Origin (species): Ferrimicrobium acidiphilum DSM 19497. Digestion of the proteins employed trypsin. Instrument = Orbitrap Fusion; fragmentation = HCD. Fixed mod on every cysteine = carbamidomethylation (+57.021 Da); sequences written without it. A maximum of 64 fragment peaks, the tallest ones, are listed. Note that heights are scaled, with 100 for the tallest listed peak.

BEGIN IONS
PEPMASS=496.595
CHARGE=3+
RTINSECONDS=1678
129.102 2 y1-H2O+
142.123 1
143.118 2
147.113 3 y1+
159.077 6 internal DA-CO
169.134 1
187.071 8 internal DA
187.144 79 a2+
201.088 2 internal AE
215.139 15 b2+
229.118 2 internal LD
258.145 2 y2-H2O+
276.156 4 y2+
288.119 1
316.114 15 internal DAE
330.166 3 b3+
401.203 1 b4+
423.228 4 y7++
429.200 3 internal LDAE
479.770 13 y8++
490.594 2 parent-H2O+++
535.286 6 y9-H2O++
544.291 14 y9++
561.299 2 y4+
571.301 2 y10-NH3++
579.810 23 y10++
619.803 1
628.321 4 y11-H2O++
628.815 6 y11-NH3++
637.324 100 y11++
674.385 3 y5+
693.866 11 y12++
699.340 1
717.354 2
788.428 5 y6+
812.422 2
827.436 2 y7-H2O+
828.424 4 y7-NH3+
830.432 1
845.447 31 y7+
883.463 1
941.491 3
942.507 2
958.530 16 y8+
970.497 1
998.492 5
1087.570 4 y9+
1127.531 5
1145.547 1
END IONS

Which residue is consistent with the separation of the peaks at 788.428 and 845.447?
A gap of 57.019 fits glycine (G), residue mass 57.021.

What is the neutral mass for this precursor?
1486.763 Da, where the mass equals 3 times (m/z − 1.00728).

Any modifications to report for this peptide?
Yes, the peptide carries deamidation on Q11.

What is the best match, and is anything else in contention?
TLDAELGNLRQ(+0.98)EK
Confidence: near certain, 99%

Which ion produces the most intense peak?
The ion y11++ accounts for m/z 637.324: the last 11 residues (DAELGNLRQEK), charge 2+.

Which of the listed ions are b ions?
b2, b3 and b4.

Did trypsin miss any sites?
No cut occurred after R10, so the count is 1.